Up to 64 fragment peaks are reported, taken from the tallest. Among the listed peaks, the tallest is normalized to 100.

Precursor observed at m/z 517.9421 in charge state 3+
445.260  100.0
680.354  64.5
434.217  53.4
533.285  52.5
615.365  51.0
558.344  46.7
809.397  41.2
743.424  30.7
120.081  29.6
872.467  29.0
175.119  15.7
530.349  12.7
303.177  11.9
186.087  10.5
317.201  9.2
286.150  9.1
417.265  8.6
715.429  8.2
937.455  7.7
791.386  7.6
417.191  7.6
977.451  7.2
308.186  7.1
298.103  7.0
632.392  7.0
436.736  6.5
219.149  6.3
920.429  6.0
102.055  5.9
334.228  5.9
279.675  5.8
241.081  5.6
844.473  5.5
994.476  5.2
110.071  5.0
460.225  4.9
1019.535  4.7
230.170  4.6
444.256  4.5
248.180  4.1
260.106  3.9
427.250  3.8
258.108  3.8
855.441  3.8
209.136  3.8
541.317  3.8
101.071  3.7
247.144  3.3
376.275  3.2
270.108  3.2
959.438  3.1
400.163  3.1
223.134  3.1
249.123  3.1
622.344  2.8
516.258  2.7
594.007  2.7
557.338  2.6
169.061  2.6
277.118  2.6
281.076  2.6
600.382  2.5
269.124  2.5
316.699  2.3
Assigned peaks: 445.260 (b2+) | 680.354 (y5+) | 434.217 (y3+) | 533.285 (y4+) | 615.365 (b4+) | 558.344 (b3+) | 809.397 (y6+) | 743.424 (b5+) | 120.081 (immonium F) | 872.467 (b6+) | 175.119 (y1+) | 530.349 (a3+) | 303.177 (y2+) | 186.087 (GQ internal) | 317.201 (b1+) | 286.150 (y2-NH3+) | 417.265 (a2+) | 715.429 (a5+) | 937.455 (y7+) | 791.386 (y6-H2O+) | 417.191 (y3-NH3+) | 977.451 (y8-NH3+) | 219.149 (FV-CO internal) | 920.429 (y7-NH3+) | 102.055 (immonium E) | 844.473 (a6+) | 994.476 (y8+) | 460.225 (y7-H2O++) | 1019.535 (b7+) | 230.170 (cleaved tag) | 260.106 (MQ internal) | 427.250 (b2-H2O+) | 258.108 (QE internal) | 855.441 (b6-NH3+) | 541.317 (b3-NH3+) | 101.071 (immonium Q) | 247.144 (FV internal) | 249.123 (EF-CO internal) | 516.258 (y4-NH3+) | 277.118 (EF internal)
Match: [TMT6plex]-SQLGQEFVMQR
Confidence in the match: 0.99
Formula: C64[13C]4H111N18[15N]O20S
Theoretical neutral mass: 1550.8078 Da
Precursor error: -2.1 ppm
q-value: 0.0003
Measured neutral mass: 1550.804 Da

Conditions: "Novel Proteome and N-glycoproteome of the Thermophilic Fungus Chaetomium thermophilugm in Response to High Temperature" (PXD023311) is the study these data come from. Sample origin: Thermochaetoides thermophila. Proteolysis was carried out with trypsin. Instrument: Q Exactive Plus (fragmentation by HCD).